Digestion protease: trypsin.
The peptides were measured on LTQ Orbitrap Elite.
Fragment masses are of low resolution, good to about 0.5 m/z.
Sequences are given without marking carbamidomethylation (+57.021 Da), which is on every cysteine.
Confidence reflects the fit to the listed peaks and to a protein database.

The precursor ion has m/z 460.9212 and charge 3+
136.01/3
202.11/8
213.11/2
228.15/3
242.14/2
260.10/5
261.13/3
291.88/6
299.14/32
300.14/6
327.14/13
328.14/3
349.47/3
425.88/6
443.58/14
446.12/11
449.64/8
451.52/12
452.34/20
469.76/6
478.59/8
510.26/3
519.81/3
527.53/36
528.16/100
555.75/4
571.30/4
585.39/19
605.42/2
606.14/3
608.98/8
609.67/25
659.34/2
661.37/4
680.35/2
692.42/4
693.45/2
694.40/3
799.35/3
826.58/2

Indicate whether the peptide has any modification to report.
Yes, it carries a SILAC label on K10 and a SILAC label on K11.

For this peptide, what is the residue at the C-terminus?
The residue is lysine (K).

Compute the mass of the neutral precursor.
The neutral mass is 1379.742 Da, from (m/z − 1.00728) × 3.

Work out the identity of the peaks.
  291.88 y5(2+)
  299.14 a2
  327.14 b2
  349.47 y6(2+)
  449.64 b7(2+)
  528.16 y9(2+)
  609.67 y10(2+)
  799.35 b6
  826.58 y7

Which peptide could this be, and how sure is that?
YYVEEDVSIK(+4)K(+4)
Match confidence: 99%

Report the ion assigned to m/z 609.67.
That peak, m/z 609.67, is y10(2+): the last 10 residues (YVEEDVSIKK), charge 2+.

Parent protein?
Zinc finger and BTB domain-containing protein 1 (ZBTB1, Q9Y2K1), residues 372 to 382.

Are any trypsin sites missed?
Zero missed sites.

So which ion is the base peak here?
m/z 528.16 represents y9(2+), namely the last 9 residues (VEEDVSIKK), charge 2+.